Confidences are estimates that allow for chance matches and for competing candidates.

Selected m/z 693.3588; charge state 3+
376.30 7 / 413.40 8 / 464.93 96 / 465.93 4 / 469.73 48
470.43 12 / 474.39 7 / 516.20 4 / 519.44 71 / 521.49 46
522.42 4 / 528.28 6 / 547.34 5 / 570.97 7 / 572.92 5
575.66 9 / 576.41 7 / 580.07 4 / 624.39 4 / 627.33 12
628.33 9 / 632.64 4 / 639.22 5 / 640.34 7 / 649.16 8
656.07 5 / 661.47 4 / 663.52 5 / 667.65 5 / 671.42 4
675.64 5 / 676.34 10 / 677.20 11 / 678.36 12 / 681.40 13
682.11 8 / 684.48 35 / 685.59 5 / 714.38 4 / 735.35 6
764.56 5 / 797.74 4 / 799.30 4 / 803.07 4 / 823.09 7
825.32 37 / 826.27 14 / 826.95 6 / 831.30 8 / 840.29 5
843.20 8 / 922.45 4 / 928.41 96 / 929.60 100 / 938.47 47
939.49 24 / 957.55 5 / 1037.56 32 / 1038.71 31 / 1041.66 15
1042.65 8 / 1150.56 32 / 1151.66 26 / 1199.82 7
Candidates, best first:
1) [TMT6plex]-DYMADLVLPFGVDTHR (prob. 99%)
Elemental formula: C91[13C]4H145N22[15N]O27S
Precursor error: +1.9 ppm
Backbone bonds with an ion: 9 of 15
Neutral mass: 2077.055 Da
Order not fixed by the main ion series: D1-M3, A4-D5, D13-R16
Annotation: 464.93 = y8++ | 519.44 = b7++ | 521.49 = y9++ | 528.28 = y4 | 570.97 = y10++ | 575.66 = b8++ | 624.39 = b9++ | 627.33 = y5 | 639.22 = b3 | 676.34 = y12-NH3++ or y12-H2O++ | 684.48 = y6 | 685.59 = y6 M+1 | 825.32 = b5 | 826.27 = b5 M+1 | 831.30 = y7 | 928.41 = y8 | 938.47 = b6 | 939.49 = b6 M+1 | 1037.56 = b7 | 1041.66 = y9 | 1042.65 = y9 M+1 | 1150.56 = b8 | 1151.66 = b8 M+1

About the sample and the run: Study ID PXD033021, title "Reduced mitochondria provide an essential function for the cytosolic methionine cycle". The biological material was derived from Paratrimastix pyriformis. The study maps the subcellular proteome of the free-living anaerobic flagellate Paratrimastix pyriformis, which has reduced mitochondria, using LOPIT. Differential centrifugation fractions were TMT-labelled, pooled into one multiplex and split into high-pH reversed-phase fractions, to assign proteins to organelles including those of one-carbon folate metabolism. Experimental condition: material: cells; tmt channels: differential centrifugation subcellular fractions (LOPIT). The protease used was trypsin. The peptide ions were fragmented by CID; the mass spectrometer was Orbitrap Fusion. Fragment tolerance: 0.5 m/z.